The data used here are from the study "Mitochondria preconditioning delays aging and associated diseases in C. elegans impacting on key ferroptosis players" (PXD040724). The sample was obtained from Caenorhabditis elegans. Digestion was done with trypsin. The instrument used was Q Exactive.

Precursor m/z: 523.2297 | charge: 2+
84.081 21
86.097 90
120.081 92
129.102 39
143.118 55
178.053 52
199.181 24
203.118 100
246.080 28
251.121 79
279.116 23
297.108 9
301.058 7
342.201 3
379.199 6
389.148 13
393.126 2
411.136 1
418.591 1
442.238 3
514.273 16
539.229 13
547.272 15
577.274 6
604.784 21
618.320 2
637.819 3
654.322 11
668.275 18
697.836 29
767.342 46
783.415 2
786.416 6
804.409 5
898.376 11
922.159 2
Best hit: FMVEC[Carbamidomethyl]MTK 0.99
Chemical formula: C44H72N10O13S3 | Source protein: Malate dehydrogenase (CELE_VF13D12L.3, G5EDW8) | Species: Caenorhabditis elegans | Neutral mass: 1044.445 Da
Peak annotations:
84.081 21 imm K-17
86.097 90 n/a
120.081 92 imm F
129.102 39 y1-18
143.118 55 n/a
178.053 52 n/a
199.181 24 n/a
203.118 100 n/a
246.080 28 n/a
251.121 79 a2
279.116 23 b2
297.108 9 n/a
301.058 7 n/a
342.201 3 n/a
379.199 6 y3
389.148 13 internal-VEC[Carbamidomethyl]
393.126 2 internal-C[Carbamidomethyl]MT
411.136 1 n/a
418.591 1 n/a
442.238 3 n/a
514.273 16 n/a
539.229 13 y4
547.272 15 n/a
577.274 6 n/a
604.784 21 n/a
618.320 2 n/a
637.819 3 n/a
654.322 11 n/a
668.275 18 y5
697.836 29 n/a
767.342 46 y6
783.415 2 n/a
786.416 6 n/a
804.409 5 n/a
898.376 11 y7
922.159 2 n/a